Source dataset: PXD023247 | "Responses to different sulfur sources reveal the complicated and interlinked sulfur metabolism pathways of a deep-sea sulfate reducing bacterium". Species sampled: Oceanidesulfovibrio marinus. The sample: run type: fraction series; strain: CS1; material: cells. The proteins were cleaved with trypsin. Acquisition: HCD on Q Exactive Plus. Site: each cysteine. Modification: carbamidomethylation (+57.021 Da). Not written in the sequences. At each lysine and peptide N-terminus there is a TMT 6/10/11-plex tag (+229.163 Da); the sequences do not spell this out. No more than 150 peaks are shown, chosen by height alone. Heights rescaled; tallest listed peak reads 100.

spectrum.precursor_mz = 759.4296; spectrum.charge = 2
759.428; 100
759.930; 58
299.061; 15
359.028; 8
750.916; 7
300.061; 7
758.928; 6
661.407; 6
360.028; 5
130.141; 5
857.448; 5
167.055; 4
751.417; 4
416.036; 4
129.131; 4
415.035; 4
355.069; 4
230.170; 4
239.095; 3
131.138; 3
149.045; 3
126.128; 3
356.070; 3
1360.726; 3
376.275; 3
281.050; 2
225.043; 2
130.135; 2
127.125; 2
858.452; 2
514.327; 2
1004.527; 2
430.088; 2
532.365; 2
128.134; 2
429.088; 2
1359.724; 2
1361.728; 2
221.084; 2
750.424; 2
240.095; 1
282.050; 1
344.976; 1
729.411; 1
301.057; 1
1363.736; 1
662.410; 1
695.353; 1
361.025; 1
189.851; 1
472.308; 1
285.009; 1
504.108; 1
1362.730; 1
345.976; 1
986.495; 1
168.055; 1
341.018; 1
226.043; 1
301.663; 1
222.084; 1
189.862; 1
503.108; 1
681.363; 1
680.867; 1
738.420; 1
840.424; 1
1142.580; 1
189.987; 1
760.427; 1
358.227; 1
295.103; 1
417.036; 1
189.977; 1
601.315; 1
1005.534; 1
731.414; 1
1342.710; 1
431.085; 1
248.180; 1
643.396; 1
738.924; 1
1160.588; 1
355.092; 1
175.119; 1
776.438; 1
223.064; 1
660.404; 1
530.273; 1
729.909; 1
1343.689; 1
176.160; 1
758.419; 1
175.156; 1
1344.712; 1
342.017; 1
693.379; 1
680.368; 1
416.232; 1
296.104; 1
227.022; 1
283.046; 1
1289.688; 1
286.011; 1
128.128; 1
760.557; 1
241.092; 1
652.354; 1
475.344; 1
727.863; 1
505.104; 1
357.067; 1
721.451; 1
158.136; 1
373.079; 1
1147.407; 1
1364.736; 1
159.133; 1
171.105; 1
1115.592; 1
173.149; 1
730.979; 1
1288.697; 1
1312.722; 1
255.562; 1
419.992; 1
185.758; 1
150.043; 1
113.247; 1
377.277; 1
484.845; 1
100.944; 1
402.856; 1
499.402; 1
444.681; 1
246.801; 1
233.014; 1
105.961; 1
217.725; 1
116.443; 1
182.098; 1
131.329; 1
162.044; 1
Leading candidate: QRPMDEGVK
Confidence: 99%
Modified residues: only the fixed ones; Calculated monoisotopic mass: 1516.8437 Da; Precursor error: +0.6 ppm; Bond coverage: 7 of 8; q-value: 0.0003; Peptide ends: one end was not made by the enzyme; Residues whose order the peaks leave open: P3-M4
Matched peaks:
126.128  reporter
127.125  reporter
128.128  reporter
128.134  reporter
129.131  reporter
130.135  reporter
130.141  reporter
131.138  reporter
230.170  cleaved tag
358.227  b1
376.275  y1
377.277  y1 isotope
475.344  y2
514.327  b2
532.365  y3
643.396  y4-H2O
661.407  y4
662.410  y4 isotope
750.424  precursor-H2O^2
750.916  precursor-NH3^2
751.417  precursor-NH3^2 isotope
759.428  precursor^2
759.930  precursor^2 isotope
760.427  precursor^2 2nd isotope
776.438  y5
840.424  b5-NH3
857.448  b5
858.452  b5 isotope
986.495  b6
1004.527  y7
1005.534  y7 isotope
1142.580  b8